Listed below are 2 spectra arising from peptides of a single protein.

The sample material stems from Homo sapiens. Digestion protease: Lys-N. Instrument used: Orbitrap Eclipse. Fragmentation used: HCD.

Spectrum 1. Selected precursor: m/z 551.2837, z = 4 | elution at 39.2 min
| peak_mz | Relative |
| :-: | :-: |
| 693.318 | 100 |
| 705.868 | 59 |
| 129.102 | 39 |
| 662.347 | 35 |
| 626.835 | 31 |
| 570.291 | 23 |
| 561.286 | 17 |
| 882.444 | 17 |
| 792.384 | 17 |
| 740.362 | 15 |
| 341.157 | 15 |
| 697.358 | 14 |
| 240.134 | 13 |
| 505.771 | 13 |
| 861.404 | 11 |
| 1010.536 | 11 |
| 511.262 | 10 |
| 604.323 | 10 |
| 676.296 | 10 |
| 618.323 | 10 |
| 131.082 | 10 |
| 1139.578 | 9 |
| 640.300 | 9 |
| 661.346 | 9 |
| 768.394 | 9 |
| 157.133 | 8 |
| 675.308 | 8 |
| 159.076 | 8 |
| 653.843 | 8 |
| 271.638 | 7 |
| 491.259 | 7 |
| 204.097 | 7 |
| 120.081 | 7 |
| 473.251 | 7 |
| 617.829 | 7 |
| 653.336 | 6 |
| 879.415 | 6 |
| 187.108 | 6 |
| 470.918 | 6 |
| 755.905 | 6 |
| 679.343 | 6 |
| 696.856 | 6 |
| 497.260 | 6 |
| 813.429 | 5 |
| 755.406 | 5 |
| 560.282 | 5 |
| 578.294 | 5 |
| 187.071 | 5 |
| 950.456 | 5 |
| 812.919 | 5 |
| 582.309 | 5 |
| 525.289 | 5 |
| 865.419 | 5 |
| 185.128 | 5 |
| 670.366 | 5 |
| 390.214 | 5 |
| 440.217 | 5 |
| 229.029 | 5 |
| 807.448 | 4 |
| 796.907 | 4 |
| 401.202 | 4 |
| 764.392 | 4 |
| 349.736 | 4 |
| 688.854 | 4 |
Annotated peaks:
- 204.097: y2 +NA
- 341.157: y3 +H
- 511.262: y5 +GL
- 640.300: y6 +E
- 768.394: y7 +K
- 882.444: y8 +N
- 1010.536: y9 +K
- 505.771: y9++
- 1139.578: y10 +E
- 570.291: y10++
- 626.835: y11++ +I
- 662.347: y12++ +A
- 705.868: y13++ +S
- 470.918: y13+++
- 755.406: y14++ +V
- 812.919: y15++ +D
- 390.214: b3 +KFN
- 491.259: b4 +T
- 578.294: b5 +S
- 693.318: b6 +D
- 792.384: b7 +V
- 879.415: b8 +S
- 440.217: b8++
- 950.456: b9 +A
- 187.071: y2-NH3
- 865.419: y8-NH3
- 497.260: y9-NH3++
- 561.286: y10-H2O++
- 617.829: y11-H2O++
- 618.323: y11-NH3++
- 653.843: y12-NH3++
- 696.856: y13-H2O++
- 697.358: y13-NH3++
- 473.251: b4-H2O
- 560.282: b5-H2O
- 675.308: b6-H2O
- 676.296: b6-NH3
- 861.404: b8-H2O
- 764.392: a7
- 131.082: int SA-CO
- 157.133: int AI-CO
- 159.076: int SA
- 185.128: int AI
- 187.108: int VS
- 401.202: int SAIE
- 120.081: F immonium
- 755.905: y14++ isotope
Candidate sequences:
#1 KFNTSDVSAIEKNKEGLHNA, probability 99%

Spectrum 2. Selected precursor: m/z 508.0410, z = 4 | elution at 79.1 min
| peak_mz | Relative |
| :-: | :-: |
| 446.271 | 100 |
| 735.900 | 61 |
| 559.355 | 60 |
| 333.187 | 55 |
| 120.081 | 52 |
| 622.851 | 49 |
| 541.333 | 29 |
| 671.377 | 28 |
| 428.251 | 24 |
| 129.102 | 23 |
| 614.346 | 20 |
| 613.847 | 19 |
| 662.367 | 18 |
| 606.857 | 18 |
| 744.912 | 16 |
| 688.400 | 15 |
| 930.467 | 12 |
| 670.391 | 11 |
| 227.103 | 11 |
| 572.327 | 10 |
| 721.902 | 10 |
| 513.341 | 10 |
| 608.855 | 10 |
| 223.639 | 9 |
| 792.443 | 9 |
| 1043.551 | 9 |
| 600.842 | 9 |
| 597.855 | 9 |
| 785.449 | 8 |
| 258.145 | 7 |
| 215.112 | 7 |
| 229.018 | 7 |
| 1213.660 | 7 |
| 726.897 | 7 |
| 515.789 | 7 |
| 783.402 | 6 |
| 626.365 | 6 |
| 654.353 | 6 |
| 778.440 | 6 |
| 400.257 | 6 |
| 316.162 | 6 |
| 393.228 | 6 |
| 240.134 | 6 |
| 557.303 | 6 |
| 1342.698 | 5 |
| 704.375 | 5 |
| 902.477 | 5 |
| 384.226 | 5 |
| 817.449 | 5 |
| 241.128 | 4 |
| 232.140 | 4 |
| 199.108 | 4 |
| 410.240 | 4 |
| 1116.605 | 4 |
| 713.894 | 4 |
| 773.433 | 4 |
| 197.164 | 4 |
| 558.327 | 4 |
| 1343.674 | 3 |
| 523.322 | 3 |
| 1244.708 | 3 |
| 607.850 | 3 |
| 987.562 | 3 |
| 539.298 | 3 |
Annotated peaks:
- 232.140: y2 +RG
- 333.187: y3 +T
- 446.271: y4 +L
- 223.639: y4++
- 559.355: y5 +L
- 785.449: y7 +PE
- 393.228: y7++
- 606.857: y11++
- 744.912: y13++ +FE
- 258.145: b2 +KE
- 428.251: b4 +GL
- 541.333: b5 +L
- 688.400: b6 +F
- 817.449: b7 +E
- 515.789: b9++ +GR
- 572.327: b10++ +I
- 1244.708: b11 +T
- 622.851: b11++
- 671.377: b12++ +P
- 735.900: b13++ +E
- 792.443: b14++ +L
- 215.112: y2-NH3
- 316.162: y3-NH3
- 384.226: y7-H2O++
- 597.855: y11-H2O++
- 240.134: b2-H2O
- 410.240: b4-H2O
- 523.322: b5-H2O
- 670.391: b6-H2O
- 613.847: b11-H2O++
- 614.346: b11-NH3++
- 662.367: b12-H2O++
- 726.897: b13-H2O++
- 400.257: a4
- 513.341: a5
- 199.108: int TP
- 227.103: int PE
- 120.081: F immonium
Candidate sequences:
#1 KEGLLFEGRITPELLTRG, probability 99%

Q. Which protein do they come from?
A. Hexokinase-1 (HK1, P19367).

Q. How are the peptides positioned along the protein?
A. KEGLLFEGRITPELLTRG (315-332), KFNTSDVSAIEKNKEGLHNA (333-352).

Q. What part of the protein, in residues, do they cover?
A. The coverage comes to 38 of 917 residues, or 4%.